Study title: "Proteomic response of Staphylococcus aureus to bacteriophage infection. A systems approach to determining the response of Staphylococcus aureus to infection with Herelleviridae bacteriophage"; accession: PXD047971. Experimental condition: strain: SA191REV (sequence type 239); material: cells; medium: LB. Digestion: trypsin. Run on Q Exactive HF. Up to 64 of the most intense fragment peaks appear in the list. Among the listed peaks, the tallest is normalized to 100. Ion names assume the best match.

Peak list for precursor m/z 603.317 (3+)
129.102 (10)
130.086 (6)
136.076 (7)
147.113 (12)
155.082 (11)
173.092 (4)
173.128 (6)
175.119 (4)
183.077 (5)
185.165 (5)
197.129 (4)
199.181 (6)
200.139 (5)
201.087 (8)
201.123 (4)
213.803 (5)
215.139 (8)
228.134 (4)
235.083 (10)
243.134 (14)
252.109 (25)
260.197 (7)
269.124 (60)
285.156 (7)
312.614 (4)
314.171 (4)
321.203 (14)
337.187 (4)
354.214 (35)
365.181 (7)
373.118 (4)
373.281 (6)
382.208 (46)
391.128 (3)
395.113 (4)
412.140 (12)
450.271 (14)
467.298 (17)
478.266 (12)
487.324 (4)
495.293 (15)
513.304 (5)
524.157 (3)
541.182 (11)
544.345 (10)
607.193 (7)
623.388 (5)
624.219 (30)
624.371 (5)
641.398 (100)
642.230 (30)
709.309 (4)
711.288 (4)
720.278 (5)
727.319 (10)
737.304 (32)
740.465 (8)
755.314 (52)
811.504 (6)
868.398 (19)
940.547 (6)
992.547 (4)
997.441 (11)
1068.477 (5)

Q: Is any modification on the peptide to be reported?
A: Yes, the peptide is modified: carbamidomethylation on C3.

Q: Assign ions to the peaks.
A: {"y1 +K": 147.113, "y2 +L": 260.197, "y3 +L": 373.281, "y4 +N": 487.324, "y5 +G": 544.345, "y6 +P": 641.398, "y6(2+)": 321.203, "y7 +V": 740.465, "y8 +A": 811.504, "y9 +E": 940.547, "b2 +NH": 252.109, "b3 +C[Carbamidomethyl]": 412.140, "b4 +E": 541.182, "b5 +T": 642.230, "b6 +L": 755.314, "b7 +I": 868.398, "b8 +E": 997.441, "b9 +A": 1068.477, "y1-H2O": 129.102, "y1-NH3": 130.086, "y6-NH3": 624.371, "b2-NH3": 235.083, "b3-NH3": 395.113, "b4-NH3": 524.157, "b5-H2O": 624.219, "b5-H2O(2+)": 312.614, "b6-H2O": 737.304, "a6": 727.319, "PG internal": 155.082, "EA-CO internal": 173.092, "EA-H2O internal": 183.077, "VP internal": 197.129, "NL-CO internal": 200.139, "EA internal": 201.087, "TL internal": 215.139, "NL internal": 228.134, "IE internal": 243.134, "PGN internal": 269.124, "GNL internal": 285.156, "IEA internal": 314.171, "C[Carbamidomethyl]ET-H2O internal": 373.118, "PGNL internal": 382.208, "C[Carbamidomethyl]ET internal": 391.128, "PGNLL internal": 495.293}

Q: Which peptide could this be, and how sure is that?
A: NHC[Carbamidomethyl]ETLIEAVPGNLLK (99%)

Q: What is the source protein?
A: Ribosomal protein L11 methyltransferase (prmA, P0A0P5), residues 219 to 234 (other genes whose proteins hold it: 1).

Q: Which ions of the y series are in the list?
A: y1, y2, y3, y4, y5, y6, y7, y8 and y9.